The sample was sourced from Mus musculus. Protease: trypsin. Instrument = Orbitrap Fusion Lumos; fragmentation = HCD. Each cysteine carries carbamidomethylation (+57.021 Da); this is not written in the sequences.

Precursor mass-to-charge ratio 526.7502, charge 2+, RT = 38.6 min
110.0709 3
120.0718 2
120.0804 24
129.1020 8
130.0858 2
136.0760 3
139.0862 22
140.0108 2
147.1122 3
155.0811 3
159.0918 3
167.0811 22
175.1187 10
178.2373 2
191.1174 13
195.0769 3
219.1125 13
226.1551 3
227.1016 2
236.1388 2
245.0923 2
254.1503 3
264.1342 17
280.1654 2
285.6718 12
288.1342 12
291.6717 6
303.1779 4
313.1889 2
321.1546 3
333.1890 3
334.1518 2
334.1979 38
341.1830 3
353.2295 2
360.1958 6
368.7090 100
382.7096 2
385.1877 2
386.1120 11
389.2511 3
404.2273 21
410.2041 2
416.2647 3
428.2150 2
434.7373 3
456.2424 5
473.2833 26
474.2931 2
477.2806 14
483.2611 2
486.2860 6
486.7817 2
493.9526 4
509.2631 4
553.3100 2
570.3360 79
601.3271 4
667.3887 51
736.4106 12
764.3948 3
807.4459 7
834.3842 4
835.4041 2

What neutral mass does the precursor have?
Neutral mass: 1051.486 Da; formula: (m/z − 1.00728) × 2.

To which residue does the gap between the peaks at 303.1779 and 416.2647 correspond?
The observed gap, 113.0868, agrees with the residue mass of leucine or isoleucine (L/I), 113.0841.

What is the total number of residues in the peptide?
Its length is 9 residues.

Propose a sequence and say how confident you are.
* FAS[Phospho]PPGLQR | almost certain, 99%

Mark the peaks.
175.12 [y1], 303.18 [y2], 416.26 [y3], 473.28 [y4], 570.34 [y5], 285.67 [y5++], 667.39 [y6], 334.20 [y6++], 834.38 [y7], 219.11 [b2], 386.11 [b3], 553.31 [y5-NH3], 736.41 [y7-H3PO4], 368.71 [y7-H3PO4++], 807.45 [y8-H3PO4], 404.23 [y8-H3PO4++], 288.13 [b3-H3PO4], 385.19 [b4-H3PO4], 191.12 [a2], 155.08 [int(PG)], 120.08 [imm. F]

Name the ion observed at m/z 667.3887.
The ion observed at m/z 667.3887 is y6. It represents the last 6 residues (PPGLQR), charge 1+.

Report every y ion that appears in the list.
y1, y2, y3, y4, y5, y6 and y7.